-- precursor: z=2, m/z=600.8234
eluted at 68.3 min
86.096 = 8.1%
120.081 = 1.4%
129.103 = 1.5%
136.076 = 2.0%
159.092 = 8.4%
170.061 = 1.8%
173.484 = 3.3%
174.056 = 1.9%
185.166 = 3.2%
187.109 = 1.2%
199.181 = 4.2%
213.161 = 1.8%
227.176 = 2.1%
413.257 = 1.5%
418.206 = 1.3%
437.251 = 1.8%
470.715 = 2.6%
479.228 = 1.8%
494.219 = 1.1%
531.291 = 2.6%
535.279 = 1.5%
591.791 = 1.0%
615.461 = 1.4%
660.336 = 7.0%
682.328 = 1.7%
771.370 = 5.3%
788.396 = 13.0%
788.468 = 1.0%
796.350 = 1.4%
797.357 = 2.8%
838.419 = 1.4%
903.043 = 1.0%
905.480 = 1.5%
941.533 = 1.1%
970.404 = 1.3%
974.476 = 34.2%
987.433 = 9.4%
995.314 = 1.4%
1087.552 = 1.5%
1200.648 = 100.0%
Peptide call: LLWQENERL
P(correct): 0.99
PTMs: none
Molecular formula: C54H85N15O16
Calculated monoisotopic mass: 1199.6299 Da
Precursor error: +2.0 ppm
Explained intensity: 79%
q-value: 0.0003
Measured neutral mass: 1199.632 Da
Annotated peaks:
* 531.291 = y(4)
* 660.336 = y(5)
* 788.396 = y(6)
* 974.476 = y(7)
* 1087.552 = y(8)
* 227.176 = b(2)
* 413.257 = b(3)
* 535.279 = b(8)++
* 771.370 = y(6)-NH3
* 479.228 = y(7)-NH3++
* 199.181 = a(2)
* 1200.648 = precursor
* 86.096 = immonium L/I
* 159.092 = immonium W

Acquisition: Sample organism: Homo sapiens. The sample: run type: fraction series; strain: SK-N-MC expressing HLA-A*02:01; material: cells; health: Ewing sarcoma; treatment: untreated; extract: HLA class I peptides (bb7.2 immunoprecipitation); fraction: 5. Data were acquired on peptides that had not been treated with a protease. Instrument for these spectra: Orbitrap Fusion.